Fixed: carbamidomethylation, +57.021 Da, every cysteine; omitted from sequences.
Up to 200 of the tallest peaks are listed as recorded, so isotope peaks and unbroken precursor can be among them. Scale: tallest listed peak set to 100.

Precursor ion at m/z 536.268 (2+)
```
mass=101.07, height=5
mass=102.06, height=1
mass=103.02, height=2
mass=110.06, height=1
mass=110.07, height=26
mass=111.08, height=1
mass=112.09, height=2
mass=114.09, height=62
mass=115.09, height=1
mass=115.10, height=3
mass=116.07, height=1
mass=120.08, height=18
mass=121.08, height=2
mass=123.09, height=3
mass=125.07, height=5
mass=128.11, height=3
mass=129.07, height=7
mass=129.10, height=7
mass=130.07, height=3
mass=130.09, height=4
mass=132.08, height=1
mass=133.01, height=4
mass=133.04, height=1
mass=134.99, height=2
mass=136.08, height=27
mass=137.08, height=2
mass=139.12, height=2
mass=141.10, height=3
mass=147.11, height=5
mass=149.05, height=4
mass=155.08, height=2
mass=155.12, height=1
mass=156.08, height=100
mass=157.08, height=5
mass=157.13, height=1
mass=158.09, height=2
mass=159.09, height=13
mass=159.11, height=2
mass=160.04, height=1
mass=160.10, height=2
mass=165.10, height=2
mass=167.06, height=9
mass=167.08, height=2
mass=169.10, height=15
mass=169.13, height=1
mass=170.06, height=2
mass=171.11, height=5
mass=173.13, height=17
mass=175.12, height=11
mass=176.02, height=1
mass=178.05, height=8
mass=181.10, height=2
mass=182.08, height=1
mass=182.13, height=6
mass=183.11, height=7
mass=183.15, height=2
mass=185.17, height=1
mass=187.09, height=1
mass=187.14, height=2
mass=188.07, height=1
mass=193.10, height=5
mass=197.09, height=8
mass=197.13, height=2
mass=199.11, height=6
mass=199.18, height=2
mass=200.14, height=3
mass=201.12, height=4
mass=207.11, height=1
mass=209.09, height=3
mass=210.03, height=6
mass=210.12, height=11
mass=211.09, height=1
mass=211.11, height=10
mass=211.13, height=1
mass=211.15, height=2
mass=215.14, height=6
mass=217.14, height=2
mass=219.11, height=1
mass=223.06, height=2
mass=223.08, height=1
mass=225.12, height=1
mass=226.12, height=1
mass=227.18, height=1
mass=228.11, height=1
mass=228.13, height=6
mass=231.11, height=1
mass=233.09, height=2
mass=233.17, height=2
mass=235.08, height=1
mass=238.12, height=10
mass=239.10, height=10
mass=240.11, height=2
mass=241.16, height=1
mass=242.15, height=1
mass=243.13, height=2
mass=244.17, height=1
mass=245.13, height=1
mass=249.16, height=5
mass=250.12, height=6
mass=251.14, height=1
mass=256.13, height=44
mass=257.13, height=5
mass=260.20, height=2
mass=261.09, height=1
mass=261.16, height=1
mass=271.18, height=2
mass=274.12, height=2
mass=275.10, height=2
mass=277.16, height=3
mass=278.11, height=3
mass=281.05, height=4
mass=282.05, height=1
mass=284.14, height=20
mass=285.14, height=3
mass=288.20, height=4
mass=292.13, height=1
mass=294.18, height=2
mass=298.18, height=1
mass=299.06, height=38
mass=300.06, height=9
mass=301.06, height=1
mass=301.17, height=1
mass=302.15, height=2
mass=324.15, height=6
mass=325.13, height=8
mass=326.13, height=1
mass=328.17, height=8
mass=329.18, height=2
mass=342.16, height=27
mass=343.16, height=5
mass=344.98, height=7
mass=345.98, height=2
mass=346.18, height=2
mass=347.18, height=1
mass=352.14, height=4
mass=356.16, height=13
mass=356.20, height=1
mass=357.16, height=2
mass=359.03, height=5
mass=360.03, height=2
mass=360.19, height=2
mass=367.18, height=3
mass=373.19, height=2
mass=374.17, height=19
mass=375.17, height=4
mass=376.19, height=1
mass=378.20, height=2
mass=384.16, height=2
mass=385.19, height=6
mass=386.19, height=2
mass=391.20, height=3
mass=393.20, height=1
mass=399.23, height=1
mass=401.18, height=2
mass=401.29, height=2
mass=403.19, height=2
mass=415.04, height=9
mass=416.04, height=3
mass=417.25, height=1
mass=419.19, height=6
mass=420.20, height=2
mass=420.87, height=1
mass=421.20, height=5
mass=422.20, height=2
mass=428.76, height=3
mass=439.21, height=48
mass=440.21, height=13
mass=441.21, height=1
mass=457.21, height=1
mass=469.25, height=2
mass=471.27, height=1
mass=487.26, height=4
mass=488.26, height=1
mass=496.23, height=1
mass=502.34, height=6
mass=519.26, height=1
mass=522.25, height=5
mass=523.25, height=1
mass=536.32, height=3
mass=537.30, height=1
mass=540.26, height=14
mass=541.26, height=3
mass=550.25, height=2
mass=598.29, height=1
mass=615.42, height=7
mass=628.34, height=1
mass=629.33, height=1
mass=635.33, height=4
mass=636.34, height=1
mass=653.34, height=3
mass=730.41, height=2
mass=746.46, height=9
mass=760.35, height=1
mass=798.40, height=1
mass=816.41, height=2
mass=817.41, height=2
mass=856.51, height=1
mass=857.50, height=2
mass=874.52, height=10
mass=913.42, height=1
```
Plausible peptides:
1. [+42.0106]-VNYLTPWH	almost certain
Calculated monoisotopic mass: 1070.5185 Da | Cleavages seen: 6 of 7 | Source protein: Sperm microtubule inner protein 8 (SPMIP8, Q6URK8) | Position in protein: 209-216
Marked peaks:
156.08 → y1
114.09 → a1
439.21 → y3
256.13 → b2
342.16 → y2
136.08 → imm(Y)
110.07 → imm(H)
284.14 → internal-PW
540.26 → y4
440.21 → y3 isotope
159.09 → imm(W)
238.12 → b2-H2O
239.10 → b2-NH3
385.19 → internal-TPW
419.19 → b3
228.13 → a2
324.15 → y2-H2O
199.11 → internal-TP
250.12 → internal-NY-CO
215.14 → internal-LT
257.13 → b2 isotope
522.25 → y4-H2O
157.08 → y1 isotope
421.20 → y3-H2O
171.11 → internal-TP-CO
343.16 → y2 isotope
249.16 → internal-YL-CO
635.33 → y5-H2O
391.20 → a3
115.10 → a1 isotope
541.26 → y4 isotope
277.16 → internal-YL
285.14 → internal-PW isotope
367.18 → internal-TPW-H2O
278.11 → internal-NY
653.34 → y5
187.14 → internal-LT-CO
197.13 → internal-LT-H2O
816.41 → y6
181.10 → internal-TP-H2O
137.08 → imm(Y) isotope
386.19 → internal-TPW isotope
240.11 → b2-NH3 isotope
817.41 → y6 isotope
401.18 → b3-H2O
378.20 → internal-YLT
422.20 → y3-H2O isotope
160.10 → imm(W) isotope
420.20 → b3 isotope
360.19 → internal-YLT-H2O
523.25 → y4-H2O isotope
798.40 → y6-H2O
111.08 → imm(H) isotope
441.21 → y3 2nd isotope
457.21 → y7-NH3++
913.42 → y7-NH3

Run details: Derived from Homo sapiens. Fragmentation type: HCD.